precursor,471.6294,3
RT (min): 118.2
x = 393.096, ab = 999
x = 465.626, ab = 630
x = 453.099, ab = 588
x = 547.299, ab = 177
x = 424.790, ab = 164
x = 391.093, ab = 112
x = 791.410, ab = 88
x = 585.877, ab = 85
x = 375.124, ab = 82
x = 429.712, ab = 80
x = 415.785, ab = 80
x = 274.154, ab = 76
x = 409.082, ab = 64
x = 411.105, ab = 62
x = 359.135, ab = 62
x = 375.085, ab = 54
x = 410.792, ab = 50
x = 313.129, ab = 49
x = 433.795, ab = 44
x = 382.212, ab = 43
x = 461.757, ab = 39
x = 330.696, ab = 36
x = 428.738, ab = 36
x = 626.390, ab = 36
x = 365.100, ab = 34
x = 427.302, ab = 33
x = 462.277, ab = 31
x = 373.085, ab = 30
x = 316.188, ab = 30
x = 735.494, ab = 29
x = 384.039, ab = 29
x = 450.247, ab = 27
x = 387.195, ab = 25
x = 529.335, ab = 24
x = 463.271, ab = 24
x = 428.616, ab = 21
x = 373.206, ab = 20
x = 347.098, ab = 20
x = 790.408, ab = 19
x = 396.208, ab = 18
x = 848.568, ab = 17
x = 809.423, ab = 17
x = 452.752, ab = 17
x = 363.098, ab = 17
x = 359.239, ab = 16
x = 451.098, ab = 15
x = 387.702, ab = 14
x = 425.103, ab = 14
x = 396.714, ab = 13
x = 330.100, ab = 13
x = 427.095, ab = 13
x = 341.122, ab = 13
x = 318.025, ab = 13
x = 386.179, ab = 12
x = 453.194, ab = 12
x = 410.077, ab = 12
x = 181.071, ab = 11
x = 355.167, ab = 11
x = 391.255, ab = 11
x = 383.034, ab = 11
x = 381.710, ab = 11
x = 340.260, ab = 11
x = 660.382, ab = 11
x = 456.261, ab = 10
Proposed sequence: ELLIRKLPFQR
Estimated confidence: almost certain, 99%
Mass error: +0.0 ppm | Explained intensity: 30% | Backbone bonds with an ion: 6 of 10 | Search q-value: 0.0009 | Observed mass: 1411.866 Da
Explained peaks:
450.25  y3
547.30  y4
274.15  y4++
660.38  y5
330.70  y5++
529.34  y8++
585.88  y9++
428.62  y10+++
433.80  b7++
735.49  b6-H2O
848.57  b7-H2O
424.79  b7-H2O++
465.63  precursor-H2O+++
340.26  int. LLI

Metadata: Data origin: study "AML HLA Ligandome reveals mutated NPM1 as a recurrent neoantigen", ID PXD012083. Organism of origin: Homo sapiens. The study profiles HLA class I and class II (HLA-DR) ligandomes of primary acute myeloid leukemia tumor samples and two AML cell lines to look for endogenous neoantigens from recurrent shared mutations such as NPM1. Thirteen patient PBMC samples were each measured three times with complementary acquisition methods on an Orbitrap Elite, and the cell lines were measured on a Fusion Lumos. Conditions of this sample: material: peripheral blood mononuclear cells; clinical group: acute myeloid leukemia; extract: HLA-bound peptides (immunoprecipitation). These are peptides measured without any protease digest. Fragmentation technique: CID.